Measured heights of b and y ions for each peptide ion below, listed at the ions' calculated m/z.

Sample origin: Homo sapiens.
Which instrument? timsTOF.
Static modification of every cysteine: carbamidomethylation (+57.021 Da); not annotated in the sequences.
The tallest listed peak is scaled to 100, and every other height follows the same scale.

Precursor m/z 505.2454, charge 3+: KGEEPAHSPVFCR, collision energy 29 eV
335.1496	21	y2
375.1825	60	b7++
383.1892	92	y6++
418.6985	75	b8++
451.7187	75	y7++
482.2180	24	y3
612.2988	65	b6
664.8062	48	y11++
670.3086	40	b12++
678.3392	100	y5
693.3170	69	y12++
749.3577	24	b7
765.3712	50	y6
902.4301	76	y7
1070.5200	38	y9

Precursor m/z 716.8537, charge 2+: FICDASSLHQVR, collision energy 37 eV
261.1598	48	b2
274.1874	30	y2
402.2459	27	y3
421.1904	26	b3
536.2173	17	b4
539.3049	39	y4
607.2545	20	b5
652.3889	100	y5
694.2865	43	b6
739.4210	34	y6
781.3185	25	b7
826.4530	39	y7
894.4026	26	b8
897.4901	39	y8
1012.5170	75	y9
1031.4615	24	b9
1172.5477	24	y10
1258.5885	14	b11

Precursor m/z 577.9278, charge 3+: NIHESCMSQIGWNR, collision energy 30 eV
289.1619	23	y2
365.1932	13	b3
371.1529	13	b6++
436.6731	25	b7++
475.2412	37	y3
480.1891	26	b8++
494.2358	9	b4
532.2626	100	y4
544.2184	22	b9++
576.2579	15	y9++
581.2678	6	b5
645.3467	56	y5
741.2985	35	b6
752.8246	6	y12++
773.4053	28	y6
860.4373	9	y7
872.3389	10	b7
959.3710	8	b8
991.4778	8	y8
1087.4296	11	b9
1257.5350	11	b11
1367.5831	7	y11

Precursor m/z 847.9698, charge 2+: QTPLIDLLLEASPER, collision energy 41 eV
304.1616	24	y2
401.2143	41	y3
440.2504	10	b4
488.2463	55	y4
559.2834	55	y5
688.3260	58	y6
801.4101	100	y7
914.4942	27	y8
1027.5782	25	y9
1142.6052	34	y10
1255.6892	20	y11

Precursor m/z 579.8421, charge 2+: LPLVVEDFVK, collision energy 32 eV
211.1441	37	b2
324.2282	31	b3
393.2496	34	y3
423.2966	37	b4
508.2766	48	y4
637.3192	48	y5
736.3876	69	y6
766.4345	12	b7
835.4560	39	y7
913.5029	35	b8
948.5400	100	y8
1045.5928	84	y9

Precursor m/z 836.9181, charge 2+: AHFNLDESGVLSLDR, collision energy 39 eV
209.1033	68	b2
356.1717	66	b3
470.2146	35	b4
490.2620	44	y4
583.2987	36	b5
603.3461	100	y5
698.3256	32	b6
702.4145	17	y6
759.4359	42	y7
827.3682	61	b7
846.4680	78	y8
914.4003	42	b8
975.5106	88	y9
1090.5375	25	y10
1183.5742	20	b11
1203.6216	40	y11
1270.6062	39	b12
1317.6644	20	y12
1464.7329	25	y13
1498.7173	30	b14

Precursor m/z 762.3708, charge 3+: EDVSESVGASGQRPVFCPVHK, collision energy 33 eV
245.0768	80	b2
344.1452	29	b3
431.1772	32	b4
480.2929	44	y4
560.2198	94	b5
570.3108	41	y9++
651.7997	34	b13++
700.3260	19	b14++
706.3668	66	y12++
741.8854	62	y13++
746.3203	47	b7
770.3961	60	y14++
787.3920	46	y6
863.4463	73	y16++
927.9676	64	y17++
971.4836	100	y18++
1021.0178	40	y19++

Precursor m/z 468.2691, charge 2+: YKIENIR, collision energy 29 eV
292.1656	8	b2
402.2459	24	y3
405.2496	9	b3
531.2885	40	y4
534.2922	6	b4
644.3726	100	y5
761.4192	5	b6
772.4676	6	y6